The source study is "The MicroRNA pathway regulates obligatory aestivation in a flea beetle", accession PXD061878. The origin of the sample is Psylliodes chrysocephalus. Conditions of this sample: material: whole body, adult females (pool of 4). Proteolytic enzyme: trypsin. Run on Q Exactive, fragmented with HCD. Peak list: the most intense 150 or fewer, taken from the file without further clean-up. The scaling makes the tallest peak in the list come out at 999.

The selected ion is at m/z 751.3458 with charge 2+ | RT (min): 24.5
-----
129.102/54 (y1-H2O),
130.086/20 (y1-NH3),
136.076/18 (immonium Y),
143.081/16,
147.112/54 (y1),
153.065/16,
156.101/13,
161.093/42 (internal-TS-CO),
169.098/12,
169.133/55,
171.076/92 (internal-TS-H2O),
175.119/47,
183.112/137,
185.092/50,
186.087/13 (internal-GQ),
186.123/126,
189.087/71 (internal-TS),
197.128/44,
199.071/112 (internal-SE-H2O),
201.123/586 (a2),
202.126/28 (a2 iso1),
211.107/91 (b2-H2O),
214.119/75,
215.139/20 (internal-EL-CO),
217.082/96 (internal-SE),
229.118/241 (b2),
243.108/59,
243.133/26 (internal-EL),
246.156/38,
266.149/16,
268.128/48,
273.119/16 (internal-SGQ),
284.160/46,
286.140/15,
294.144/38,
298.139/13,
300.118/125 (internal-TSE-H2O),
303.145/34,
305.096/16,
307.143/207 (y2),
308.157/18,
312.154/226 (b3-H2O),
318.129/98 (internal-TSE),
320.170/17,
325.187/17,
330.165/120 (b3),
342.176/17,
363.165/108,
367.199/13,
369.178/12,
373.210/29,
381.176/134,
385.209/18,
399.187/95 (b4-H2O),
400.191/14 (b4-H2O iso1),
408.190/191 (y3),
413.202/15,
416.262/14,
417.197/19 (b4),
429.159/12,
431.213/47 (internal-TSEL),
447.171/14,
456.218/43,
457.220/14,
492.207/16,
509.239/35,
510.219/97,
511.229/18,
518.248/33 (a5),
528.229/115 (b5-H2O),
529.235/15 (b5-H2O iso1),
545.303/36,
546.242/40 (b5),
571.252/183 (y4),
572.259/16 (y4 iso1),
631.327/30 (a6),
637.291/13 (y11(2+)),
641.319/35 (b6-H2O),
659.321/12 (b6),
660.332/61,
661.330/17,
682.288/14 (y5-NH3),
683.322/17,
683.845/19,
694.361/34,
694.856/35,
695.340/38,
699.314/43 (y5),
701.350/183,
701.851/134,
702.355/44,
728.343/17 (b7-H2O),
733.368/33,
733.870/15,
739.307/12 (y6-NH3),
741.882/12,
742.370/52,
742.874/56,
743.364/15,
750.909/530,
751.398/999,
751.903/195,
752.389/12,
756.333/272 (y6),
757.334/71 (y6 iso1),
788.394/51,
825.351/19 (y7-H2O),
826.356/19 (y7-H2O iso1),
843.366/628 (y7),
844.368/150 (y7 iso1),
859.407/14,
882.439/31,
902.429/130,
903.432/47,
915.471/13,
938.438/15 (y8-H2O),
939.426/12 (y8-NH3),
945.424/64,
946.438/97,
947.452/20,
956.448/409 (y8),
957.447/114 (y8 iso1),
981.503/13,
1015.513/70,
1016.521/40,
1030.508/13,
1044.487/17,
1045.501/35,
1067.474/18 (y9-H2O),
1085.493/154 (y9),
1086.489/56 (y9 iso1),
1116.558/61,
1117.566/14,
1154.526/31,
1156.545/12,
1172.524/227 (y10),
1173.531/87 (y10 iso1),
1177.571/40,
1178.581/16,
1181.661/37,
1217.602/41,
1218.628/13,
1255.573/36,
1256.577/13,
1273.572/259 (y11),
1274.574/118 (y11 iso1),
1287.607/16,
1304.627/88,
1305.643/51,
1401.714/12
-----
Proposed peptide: EVTSELSGQYTC(+57.02)K
Probability: 0.99
Runners-up: n/a
Precursor mass error: +0.3 ppm | Share of listed intensity explained: 53% | Bonds covered: 11 of 12 | Protein match: Obscurin (PSYICH_LOCUS8494, A0A9P0GFX6) | Position in protein: 1593-1605 | Neutral mass: 1500.677 Da